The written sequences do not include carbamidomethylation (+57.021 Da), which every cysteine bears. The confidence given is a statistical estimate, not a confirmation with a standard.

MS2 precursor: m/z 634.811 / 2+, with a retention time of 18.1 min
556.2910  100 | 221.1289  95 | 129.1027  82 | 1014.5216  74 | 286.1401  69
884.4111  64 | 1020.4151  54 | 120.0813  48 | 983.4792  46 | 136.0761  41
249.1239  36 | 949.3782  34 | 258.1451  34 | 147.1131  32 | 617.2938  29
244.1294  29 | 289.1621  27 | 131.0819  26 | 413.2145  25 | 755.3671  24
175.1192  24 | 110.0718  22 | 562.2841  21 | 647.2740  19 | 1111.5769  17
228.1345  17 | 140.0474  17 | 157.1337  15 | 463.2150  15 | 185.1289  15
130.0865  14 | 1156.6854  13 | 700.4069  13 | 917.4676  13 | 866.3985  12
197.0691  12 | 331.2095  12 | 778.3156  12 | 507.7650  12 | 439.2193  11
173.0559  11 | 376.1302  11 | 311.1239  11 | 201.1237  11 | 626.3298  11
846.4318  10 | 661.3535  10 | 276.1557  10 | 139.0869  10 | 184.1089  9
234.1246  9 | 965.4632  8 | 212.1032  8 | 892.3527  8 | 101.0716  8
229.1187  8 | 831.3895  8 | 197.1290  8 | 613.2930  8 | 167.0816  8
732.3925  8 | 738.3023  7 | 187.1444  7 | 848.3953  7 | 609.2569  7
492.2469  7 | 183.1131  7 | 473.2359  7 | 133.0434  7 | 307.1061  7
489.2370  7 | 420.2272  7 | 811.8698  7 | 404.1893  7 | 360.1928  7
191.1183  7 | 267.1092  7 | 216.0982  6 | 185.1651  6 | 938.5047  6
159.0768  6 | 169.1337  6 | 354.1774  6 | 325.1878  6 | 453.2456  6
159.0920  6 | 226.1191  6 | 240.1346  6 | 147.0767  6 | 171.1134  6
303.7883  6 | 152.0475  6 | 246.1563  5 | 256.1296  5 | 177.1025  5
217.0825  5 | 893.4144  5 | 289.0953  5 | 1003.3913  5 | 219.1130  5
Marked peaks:
m/z 147.1131: y1
m/z 276.1557: y2
m/z 413.2145: y3
m/z 626.3298: y5
m/z 755.3671: y6
m/z 884.4111: y7
m/z 983.4792: y8
m/z 492.2469: y8^2
m/z 173.0559: b2
m/z 286.1401: b3
m/z 129.1027: y1-H2O
m/z 130.0865: y1-NH3
m/z 866.3985: y7-H2O
m/z 965.4632: y8-H2O
m/z 258.1451: a3
m/z 110.0718: imm H
Assignment: DGLVEENVHEK - 99%
Chemical formula: C53H85N15O21
Intensity explained: 28%
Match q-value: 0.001
Protein match: Metalloendopeptidase (LOC116287250, A0A6P8HAS9)
Specificity: one end was not made by the enzyme
Residues whose order the peaks leave open: D1-G2, N7-V8

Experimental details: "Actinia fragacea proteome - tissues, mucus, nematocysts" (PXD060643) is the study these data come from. Origin (species): Actinia fragacea. Experimental condition: extract: SDT buffer protein extract, trypsin digest. enzyme=trypsin. Instrument: Q Exactive HF; fragmentation: HCD.